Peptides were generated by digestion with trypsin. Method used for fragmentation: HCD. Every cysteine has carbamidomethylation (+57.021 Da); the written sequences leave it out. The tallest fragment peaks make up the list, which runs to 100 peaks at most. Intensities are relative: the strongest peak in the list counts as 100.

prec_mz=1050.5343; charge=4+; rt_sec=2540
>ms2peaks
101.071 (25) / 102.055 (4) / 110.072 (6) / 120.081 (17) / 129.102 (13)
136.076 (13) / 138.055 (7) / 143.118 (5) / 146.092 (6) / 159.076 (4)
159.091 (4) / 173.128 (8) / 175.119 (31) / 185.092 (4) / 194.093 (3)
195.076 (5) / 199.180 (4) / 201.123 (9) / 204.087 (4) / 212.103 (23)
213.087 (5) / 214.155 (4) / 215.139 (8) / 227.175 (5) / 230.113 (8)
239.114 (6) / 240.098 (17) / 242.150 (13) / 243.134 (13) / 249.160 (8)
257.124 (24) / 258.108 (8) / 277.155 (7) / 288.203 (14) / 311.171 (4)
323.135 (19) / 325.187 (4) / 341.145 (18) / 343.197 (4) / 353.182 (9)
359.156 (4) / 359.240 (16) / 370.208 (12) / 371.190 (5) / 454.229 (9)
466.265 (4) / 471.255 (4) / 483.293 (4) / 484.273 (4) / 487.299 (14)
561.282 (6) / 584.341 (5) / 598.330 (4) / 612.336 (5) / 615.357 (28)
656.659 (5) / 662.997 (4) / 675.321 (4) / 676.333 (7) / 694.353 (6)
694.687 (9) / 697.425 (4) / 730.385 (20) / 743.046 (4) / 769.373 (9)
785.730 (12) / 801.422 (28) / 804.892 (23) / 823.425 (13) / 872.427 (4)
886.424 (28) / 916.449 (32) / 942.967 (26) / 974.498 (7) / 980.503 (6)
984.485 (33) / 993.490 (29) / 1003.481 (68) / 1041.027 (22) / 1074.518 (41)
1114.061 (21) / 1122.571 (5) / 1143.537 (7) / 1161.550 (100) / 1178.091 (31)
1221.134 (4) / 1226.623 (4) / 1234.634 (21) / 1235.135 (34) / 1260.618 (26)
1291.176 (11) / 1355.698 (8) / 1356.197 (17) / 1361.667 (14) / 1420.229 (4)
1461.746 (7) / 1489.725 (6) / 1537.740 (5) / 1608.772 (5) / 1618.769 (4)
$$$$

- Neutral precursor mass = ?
  4198.108 Da; that is (m/z − 1.00728) times 4.

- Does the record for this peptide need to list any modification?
  No, none.

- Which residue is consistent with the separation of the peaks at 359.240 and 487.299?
  Gap of 128.059 observed, consistent with residue mass 128.059 for glutamine (Q).

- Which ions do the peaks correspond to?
  101.071 is Imm-Q, 102.055 is Imm-E, 110.072 is Imm-H, 120.081 is Imm-F, 136.076 is Imm-Y, 159.076 is int. SA, 159.091 is Imm-W, 173.128 is int. TV-28, 175.119 is y1, 199.180 is int. LL-28, 201.123 is int. TV, 212.103 is int. QT-18, 214.155 is int. IQ-28, 215.139 is int. LT, 227.175 is int. LL, 230.113 is int. QT, 240.098 is int. EQ-18, 242.150 is int. IQ, 243.134 is int. LE, 249.160 is a2, 257.124 is int. QQ, 258.108 is int. EQ, 277.155 is b2, 288.203 is y2, 325.187 is int. TIQ-18, 341.145 is int. EQT-18, 343.197 is int. TIQ, 353.182 is int. LEQ-18, 359.156 is int. EQT, 359.240 is y3, 370.208 is int. IQQ, 371.190 is int. LEQ, 471.255 is int. TIQQ, 483.293 is int. IQQL, 484.273 is int. QLLE, 487.299 is y4, 561.282 is b4, 598.330 is y5-17, 615.357 is y5, 675.321 is b5, 676.333 is b10^2, 730.385 is y6, 743.046 is b17^3, 769.373 is b11^2, 785.730 is b18^3, 801.422 is y7, 804.892 is b12^2, 823.425 is b19^3, 886.424 is b13^2, 916.449 is y8, 942.967 is b14^2, 980.503 is b23^3, 984.485 is b15-18^2, 993.490 is b15^2, 1003.481 is y9, 1041.027 is b16-18^2, 1074.518 is y10, 1114.061 is b17^2, 1143.537 is y11-18, 1161.550 is y11, 1178.091 is b18^2, 1234.634 is b19^2, 1235.135 is b19^2 isotope, 1260.618 is y12, 1291.176 is b20^2, 1355.698 is b21^2, 1356.197 is b21^2 isotope, 1361.667 is y13, 1461.746 is b23-17^2, 1489.725 is y14, 1537.740 is b11, 1608.772 is b12, 1618.769 is y15

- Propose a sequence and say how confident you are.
  1) YIFHNFMERLWAYLTIQQLLEQTVSASDADQQALR, firm

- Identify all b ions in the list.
  b2, b4, b5, b10, b11, b12, b13, b14, b15, b17, b18, b19, b20, b21 and b23.